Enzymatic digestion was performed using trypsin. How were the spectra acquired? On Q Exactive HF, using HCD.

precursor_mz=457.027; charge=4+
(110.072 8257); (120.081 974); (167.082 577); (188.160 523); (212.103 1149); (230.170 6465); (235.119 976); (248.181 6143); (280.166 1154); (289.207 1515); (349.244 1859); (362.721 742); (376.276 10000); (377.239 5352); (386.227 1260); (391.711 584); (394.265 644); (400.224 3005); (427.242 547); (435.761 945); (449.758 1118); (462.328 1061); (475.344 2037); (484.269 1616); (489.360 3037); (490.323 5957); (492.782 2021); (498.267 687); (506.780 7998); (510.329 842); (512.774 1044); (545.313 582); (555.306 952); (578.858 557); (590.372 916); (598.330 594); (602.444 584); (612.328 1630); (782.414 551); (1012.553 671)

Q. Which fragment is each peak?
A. [(376.276, "y1 +K(tmt)"), (489.360, "y2 +I"), (602.444, "y3 +L"), (400.224, "b4^2"), (449.758, "b5^2 +V"), (1012.553, "b6 +N"), (506.780, "b6^2"), (555.306, "b7^2 +P"), (612.328, "b8^2 +N"), (782.414, "b4-NH3"), (391.711, "b4-NH3^2"), (498.267, "b6-NH3^2"), (212.103, "int(NP)"), (110.072, "imm H"), (120.081, "imm F"), (230.170, "cleaved tag")]

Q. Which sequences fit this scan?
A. (tmt)-HRFEVNPNLIK(tmt)
Reliability: secure, 99%
Other possibilities: none